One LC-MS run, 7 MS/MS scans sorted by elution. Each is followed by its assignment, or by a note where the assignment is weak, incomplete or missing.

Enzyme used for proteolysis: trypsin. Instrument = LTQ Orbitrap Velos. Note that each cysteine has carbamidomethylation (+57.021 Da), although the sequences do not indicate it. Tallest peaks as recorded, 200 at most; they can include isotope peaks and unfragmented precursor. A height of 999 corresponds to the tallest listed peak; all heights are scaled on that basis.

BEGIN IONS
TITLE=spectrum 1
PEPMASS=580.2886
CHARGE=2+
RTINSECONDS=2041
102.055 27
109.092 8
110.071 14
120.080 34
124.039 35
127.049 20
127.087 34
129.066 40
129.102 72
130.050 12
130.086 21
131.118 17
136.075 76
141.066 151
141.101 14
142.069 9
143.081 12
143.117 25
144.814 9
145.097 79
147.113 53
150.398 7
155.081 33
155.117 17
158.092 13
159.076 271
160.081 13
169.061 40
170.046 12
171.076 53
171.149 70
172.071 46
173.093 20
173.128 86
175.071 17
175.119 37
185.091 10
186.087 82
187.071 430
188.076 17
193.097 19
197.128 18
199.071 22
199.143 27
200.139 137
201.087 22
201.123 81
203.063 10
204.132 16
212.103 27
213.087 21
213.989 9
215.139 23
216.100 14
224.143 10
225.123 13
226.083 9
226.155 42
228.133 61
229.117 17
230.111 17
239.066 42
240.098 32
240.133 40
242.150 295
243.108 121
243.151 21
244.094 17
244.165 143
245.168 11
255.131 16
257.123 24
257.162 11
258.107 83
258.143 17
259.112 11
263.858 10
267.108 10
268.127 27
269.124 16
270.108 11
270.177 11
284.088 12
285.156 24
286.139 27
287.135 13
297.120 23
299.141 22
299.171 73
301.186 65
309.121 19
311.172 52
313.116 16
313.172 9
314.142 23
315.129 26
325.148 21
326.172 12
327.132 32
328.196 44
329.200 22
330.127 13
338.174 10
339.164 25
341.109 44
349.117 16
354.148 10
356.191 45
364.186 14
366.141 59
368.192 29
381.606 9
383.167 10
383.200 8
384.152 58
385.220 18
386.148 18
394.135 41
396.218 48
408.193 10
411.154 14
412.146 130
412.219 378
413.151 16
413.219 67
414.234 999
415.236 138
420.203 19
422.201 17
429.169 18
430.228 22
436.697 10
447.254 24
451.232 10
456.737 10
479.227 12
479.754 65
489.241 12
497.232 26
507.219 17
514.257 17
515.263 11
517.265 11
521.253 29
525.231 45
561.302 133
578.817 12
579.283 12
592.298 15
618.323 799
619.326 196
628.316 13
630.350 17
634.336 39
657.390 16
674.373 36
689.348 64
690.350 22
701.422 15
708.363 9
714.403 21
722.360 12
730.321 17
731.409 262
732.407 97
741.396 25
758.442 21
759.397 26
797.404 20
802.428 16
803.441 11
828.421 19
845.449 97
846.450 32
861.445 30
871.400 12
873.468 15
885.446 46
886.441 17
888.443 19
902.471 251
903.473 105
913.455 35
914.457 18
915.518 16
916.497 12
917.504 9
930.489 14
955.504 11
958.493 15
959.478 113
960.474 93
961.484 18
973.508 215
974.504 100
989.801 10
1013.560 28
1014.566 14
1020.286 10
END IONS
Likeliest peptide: GEAGNIGFP[Oxidation]GPK
ID confidence: probable
Calculated monoisotopic mass: 1158.5669 Da
Bond coverage: 10 of 11
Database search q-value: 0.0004
Annotation: 414.234 is y4 | 618.323 is y6 | 187.071 is b2 | 159.076 is a2 | 731.409 is y7 | 902.471 is y9 | 973.508 is y10 | 619.326 is y6 isotope | 244.165 is y2 | 415.236 is y4 isotope | 200.139 is int. NI-CO | 561.302 is y5 | 412.146 is b5-NH3 | 243.108 is int. AGN | 903.473 is y9 isotope | 974.504 is y10 isotope | 845.449 is y8 | 732.407 is y7 isotope | 258.107 is b3 | 129.102 is y1-H2O | 301.186 is y3 | 228.133 is int. NI | 147.113 is y1 | 171.076 is int. P[Oxidation]G | 172.071 is int. GN | 885.446 is y9-NH3 | 525.231 is b6-NH3 | 356.191 is int. AGNI | 226.155 is y2-H2O | 129.066 is int. AG | 169.061 is b2-H2O | 127.087 is int. GP-CO | 120.080 is immonium F | 155.081 is int. GP | 240.098 is b3-H2O | 846.450 is y8 isotope | 268.127 is int. P[Oxidation]GP | 102.055 is immonium E | 315.129 is b4 | 285.156 is int. GNI | 297.120 is b4-H2O | 201.087 is int. EA | 130.086 is y1-NH3 | 173.093 is int. EA-CO | 828.421 is y8-NH3 | 429.169 is b5 | 230.111 is a3 | 188.076 is b2 isotope | 413.151 is b5-NH3 isotope | 287.135 is a4 | 160.081 is a2 isotope | 143.081 is int. P[Oxidation]G-CO | 245.168 is y2 isotope | 259.112 is b3 isotope

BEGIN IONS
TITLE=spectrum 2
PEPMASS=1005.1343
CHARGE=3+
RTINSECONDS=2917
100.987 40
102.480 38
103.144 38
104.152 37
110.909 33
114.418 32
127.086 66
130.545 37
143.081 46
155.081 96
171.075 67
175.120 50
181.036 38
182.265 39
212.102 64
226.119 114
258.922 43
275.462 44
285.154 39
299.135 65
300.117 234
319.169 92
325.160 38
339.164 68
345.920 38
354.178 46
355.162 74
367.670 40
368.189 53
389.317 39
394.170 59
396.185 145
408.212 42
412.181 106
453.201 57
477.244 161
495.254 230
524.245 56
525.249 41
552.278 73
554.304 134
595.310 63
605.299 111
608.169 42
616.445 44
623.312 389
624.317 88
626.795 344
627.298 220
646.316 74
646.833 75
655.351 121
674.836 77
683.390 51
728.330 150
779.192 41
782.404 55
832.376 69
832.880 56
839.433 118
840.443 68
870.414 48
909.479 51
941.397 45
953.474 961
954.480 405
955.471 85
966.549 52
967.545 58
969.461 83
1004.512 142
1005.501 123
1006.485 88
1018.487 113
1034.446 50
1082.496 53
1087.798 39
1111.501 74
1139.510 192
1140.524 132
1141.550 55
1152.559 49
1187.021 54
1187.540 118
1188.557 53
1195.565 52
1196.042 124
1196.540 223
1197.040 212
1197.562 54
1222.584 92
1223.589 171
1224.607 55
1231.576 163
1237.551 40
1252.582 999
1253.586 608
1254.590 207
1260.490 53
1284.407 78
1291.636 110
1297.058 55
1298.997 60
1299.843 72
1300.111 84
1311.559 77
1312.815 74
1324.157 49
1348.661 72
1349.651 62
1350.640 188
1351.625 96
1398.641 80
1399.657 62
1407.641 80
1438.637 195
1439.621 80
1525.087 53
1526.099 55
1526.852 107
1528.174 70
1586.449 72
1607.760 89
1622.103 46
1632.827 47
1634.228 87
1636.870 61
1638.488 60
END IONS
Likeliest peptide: GPP[Oxidation]GAVGAP[Oxidation]GPQGFQGPAGEP[Oxidation]GEP[Oxidation]GQTGPAGPR
ID confidence: favoured
Annotation: 1252.582 is y13 | 953.474 is y10 | 1253.586 is y13 isotope | 954.480 is y10 isotope | 623.312 is b8 | 626.795 is y13 2+ | 300.117 is int. GEP[Oxidation] | 495.254 is b6 | 1196.540 is y25 2+ isotope | 627.298 is y13 2+ isotope | 1197.040 is y25 2+ 2nd isotope | 1254.590 is y13 2nd isotope | 1438.637 is y15 | 1139.510 is y24 2+ | 1350.640 is b15 | 1231.576 is y26 2+ | 477.244 is y10 2+ | 396.185 is b5 | 554.304 is y6 | 1196.042 is y25 2+ | 655.351 is y7 | 1187.540 is y25-NH3 2+ | 226.119 is int. PQ | 1018.487 is b12 | 605.299 is b8-H2O | 155.081 is b2 | 1222.584 is b14 | 319.169 is y7-H2O 2+ | 624.317 is b8 isotope | 1407.641 is b16 | 355.162 is int. PAGE | 552.278 is b7 | 832.376 is y18 2+ | 339.164 is int. PP[Oxidation]GA | 171.075 is int. P[Oxidation]G | 127.086 is a2 | 299.135 is int. P[Oxidation]GQ | 832.880 is y18 2+ isotope | 1187.021 is y25-H2O 2+ | 368.189 is a5 | 1082.496 is y11 | 175.120 is y1 | 143.081 is int. P[Oxidation]G-CO | 354.178 is int. QGPA | 285.154 is int. GAVG

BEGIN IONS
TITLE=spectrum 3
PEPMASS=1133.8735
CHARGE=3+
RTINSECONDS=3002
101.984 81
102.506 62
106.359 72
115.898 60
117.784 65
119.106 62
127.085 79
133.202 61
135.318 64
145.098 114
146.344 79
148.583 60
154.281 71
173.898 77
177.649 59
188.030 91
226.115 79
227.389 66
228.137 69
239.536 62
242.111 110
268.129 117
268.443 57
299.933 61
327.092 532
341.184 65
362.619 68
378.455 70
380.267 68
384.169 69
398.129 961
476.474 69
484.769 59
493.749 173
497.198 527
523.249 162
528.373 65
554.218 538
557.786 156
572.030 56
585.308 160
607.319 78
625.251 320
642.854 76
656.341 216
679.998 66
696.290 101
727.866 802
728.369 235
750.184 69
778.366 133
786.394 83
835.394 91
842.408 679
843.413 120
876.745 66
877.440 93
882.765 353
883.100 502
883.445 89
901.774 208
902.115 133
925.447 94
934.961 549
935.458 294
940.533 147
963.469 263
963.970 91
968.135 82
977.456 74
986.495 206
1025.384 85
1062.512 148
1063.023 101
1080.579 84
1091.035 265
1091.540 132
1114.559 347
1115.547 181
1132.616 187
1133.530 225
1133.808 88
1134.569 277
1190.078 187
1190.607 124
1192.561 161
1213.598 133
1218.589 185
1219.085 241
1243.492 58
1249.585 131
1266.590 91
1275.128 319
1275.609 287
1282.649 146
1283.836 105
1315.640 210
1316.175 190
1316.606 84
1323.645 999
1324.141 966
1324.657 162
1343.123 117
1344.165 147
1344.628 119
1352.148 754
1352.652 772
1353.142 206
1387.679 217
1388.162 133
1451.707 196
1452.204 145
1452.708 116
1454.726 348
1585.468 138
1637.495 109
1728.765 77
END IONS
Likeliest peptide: none found

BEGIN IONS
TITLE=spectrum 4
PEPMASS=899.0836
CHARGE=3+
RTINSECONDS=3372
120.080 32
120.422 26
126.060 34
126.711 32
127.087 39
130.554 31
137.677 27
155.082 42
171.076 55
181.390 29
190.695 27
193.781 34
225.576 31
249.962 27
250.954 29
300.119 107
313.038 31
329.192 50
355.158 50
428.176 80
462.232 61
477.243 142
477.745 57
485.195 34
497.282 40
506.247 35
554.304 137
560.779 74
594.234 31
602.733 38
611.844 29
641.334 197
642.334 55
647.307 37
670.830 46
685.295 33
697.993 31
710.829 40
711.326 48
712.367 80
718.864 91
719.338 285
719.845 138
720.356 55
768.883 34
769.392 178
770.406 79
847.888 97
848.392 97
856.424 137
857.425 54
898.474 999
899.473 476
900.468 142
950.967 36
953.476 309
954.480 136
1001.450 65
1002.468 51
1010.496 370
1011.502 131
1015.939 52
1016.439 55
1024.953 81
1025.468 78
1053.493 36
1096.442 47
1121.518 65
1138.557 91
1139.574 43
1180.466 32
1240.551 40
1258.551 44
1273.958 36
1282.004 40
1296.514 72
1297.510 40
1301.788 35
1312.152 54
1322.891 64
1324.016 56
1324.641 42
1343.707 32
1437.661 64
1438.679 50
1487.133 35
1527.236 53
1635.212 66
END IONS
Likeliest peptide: GFSGLQGPP[Oxidation]GSP[Oxidation]GSP[Oxidation]GEQGPSGASGPAGPR
ID confidence: favoured
Annotation: 1010.496 is y12 | 953.476 is y11 | 719.338 is y16 2+ | 641.334 is y7 | 769.392 is y9 | 477.243 is y11 2+ | 719.845 is y16 2+ isotope | 856.424 is y10 | 554.304 is y6 | 954.480 is y11 isotope | 1011.502 is y12 isotope | 300.119 is int. P[Oxidation]GE | 847.888 is y19 2+ | 848.392 is y19 2+ isotope | 1138.557 is y13 | 1024.953 is y23 2+ | 428.176 is int. P[Oxidation]GEQ | 712.367 is y8 | 560.779 is y13-H2O 2+ | 1121.518 is y13-NH3 | 1437.661 is y16 | 462.232 is b5 | 477.745 is y11 2+ isotope | 642.334 is y7 isotope | 171.076 is int. P[Oxidation]G | 857.425 is y10 isotope | 355.158 is int. PP[Oxidation]GS | 329.192 is y3 | 711.326 is y16-NH3 2+ isotope | 1258.551 is b14 | 155.082 is int. GP | 1240.551 is b14-H2O | 710.829 is y16-NH3 2+ | 497.282 is y5 | 127.087 is int. GP-CO | 647.307 is b7 | 485.195 is int. P[Oxidation]GEQG | 120.080 is immonium F

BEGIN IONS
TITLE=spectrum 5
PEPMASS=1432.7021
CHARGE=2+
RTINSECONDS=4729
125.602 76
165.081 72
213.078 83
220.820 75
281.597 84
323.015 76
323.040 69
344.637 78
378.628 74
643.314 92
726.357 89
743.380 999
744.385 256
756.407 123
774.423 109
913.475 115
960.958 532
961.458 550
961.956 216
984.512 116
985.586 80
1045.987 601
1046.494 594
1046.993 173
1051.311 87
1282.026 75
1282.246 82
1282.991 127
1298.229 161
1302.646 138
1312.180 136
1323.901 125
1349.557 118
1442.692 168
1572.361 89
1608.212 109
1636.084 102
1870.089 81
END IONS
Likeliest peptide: GFTGLQGLP[Oxidation]GPP[Oxidation]GPNGEQGSAGIP[Oxidation]GPFGPR
ID confidence: outside chance
Annotation: 743.380 is y7 | 1045.987 is y22 2+ | 1046.494 is y22 2+ isotope | 961.458 is y20 2+ isotope | 960.958 is y20 2+ | 744.385 is y7 isotope | 961.956 is y20 2+ 2nd isotope | 1046.993 is y22 2+ 2nd isotope | 1442.692 is y15 | 756.407 is b8-H2O | 984.512 is y10 | 913.475 is y9 | 774.423 is b8 | 643.314 is b7-H2O | 726.357 is y7-NH3

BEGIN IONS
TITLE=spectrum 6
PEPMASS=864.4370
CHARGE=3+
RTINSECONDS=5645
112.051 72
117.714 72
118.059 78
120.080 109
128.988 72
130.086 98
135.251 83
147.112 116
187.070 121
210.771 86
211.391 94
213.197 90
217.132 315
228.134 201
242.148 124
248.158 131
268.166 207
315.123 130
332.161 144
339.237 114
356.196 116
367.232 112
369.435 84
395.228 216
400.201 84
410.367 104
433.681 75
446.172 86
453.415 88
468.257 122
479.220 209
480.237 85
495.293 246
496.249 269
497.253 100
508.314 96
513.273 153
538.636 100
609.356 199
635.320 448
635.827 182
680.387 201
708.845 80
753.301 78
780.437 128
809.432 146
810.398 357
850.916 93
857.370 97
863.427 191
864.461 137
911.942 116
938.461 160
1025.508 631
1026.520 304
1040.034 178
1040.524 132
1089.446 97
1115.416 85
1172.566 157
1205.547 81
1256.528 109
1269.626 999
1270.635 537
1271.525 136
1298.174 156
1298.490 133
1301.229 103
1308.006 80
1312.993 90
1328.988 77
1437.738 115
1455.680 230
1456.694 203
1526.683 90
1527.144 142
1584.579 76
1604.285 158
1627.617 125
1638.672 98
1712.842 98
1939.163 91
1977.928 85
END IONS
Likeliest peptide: GAR[Deamidated]NLPGLVQEGEPFSEEATLFTK
ID confidence: favoured
Other possibilities: GARN[Deamidated]LPGLVQEGEPFSEEATLFTK, outside chance
The site of the modification is ambiguous.
Annotation (top candidate): 1269.626 is y11 | 1025.508 is y9 | 1270.635 is y11 isotope | 635.320 is y11 2+ | 1026.520 is y9 isotope | 496.249 is b5-NH3 | 495.293 is int. PGLVQ | 1455.680 is y13 | 395.228 is y3 | 268.166 is int. LPG | 1456.694 is y13 isotope | 228.134 is int. NL | 680.387 is y6 | 609.356 is y5 | 635.827 is y11 2+ isotope | 1040.034 is y19 2+ | 938.461 is y8 | 1172.566 is y10 | 513.273 is b5 | 809.432 is y7 | 248.158 is y2 | 780.437 is b8 | 187.070 is int. EG | 147.112 is y1 | 367.232 is int. PGLV | 120.080 is immonium F | 497.253 is b5-NH3 isotope | 130.086 is y1-NH3 | 508.314 is y4 | 400.201 is b4

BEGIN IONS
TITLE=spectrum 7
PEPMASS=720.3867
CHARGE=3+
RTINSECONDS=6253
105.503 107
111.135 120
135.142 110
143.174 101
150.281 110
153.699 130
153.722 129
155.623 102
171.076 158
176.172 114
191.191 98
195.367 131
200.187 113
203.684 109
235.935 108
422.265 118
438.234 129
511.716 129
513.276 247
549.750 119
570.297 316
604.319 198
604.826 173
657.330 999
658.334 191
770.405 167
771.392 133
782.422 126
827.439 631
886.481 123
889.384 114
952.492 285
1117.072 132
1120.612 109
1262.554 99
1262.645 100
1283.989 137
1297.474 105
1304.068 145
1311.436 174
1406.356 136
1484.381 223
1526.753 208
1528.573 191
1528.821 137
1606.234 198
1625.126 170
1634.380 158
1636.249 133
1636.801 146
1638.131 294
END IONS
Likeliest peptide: GLP[Oxidation]GIAGALGEP[Oxidation]GPLGISGPP[Oxidation]GAR
ID confidence: outside chance
Annotation: 657.330 is y7 | 827.439 is y9 | 570.297 is y6 | 952.492 is b11 | 513.276 is y5 | 604.319 is y13 2+ | 658.334 is y7 isotope | 604.826 is y13 2+ isotope | 770.405 is y8 | 438.234 is int. P[Oxidation]GPLG